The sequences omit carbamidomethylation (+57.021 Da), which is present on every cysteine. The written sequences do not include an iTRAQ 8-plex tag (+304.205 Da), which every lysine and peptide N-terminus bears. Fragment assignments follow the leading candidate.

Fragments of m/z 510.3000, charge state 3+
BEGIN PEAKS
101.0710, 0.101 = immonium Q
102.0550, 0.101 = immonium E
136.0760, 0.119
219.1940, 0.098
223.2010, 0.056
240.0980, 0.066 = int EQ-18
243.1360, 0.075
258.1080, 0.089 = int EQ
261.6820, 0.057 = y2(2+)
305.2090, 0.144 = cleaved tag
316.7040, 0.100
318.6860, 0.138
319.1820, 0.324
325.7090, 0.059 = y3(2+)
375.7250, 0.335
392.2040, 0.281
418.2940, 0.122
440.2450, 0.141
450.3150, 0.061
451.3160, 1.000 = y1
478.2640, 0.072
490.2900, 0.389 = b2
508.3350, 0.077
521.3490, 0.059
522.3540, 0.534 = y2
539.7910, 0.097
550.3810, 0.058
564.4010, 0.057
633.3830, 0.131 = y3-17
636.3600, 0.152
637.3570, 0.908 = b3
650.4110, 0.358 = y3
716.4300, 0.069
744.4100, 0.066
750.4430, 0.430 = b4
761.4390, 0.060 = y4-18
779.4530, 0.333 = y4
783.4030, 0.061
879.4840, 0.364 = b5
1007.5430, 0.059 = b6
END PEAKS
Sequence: ANFLEQAK
Confidence: high
Competing matches: none
Formula: C55[13C]14H113N17[15N]2O19
Error: -5.8 ppm
Bond coverage: 6 of 7
From protein: Uncharacterized protein (PHATRDRAFT_50388, B7GDY7)
Residues: 68-75
Taxon: Phaeodactylum tricornutum
Observed mass: 1527.878 Da

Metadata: Derived from Phaeodactylum tricornutum. The diatom Phaeodactylum tricornutum was grown under varying iron levels over a diel cycle, or under short-term nitrogen changes with different nitrogen sources. The proteome and phosphoproteome were profiled with iTRAQ labelling to find phosphorylation changes tied to nutrient status. Experimental condition: material: cells. Cleavage enzyme: trypsin. Run on LTQ Orbitrap Velos.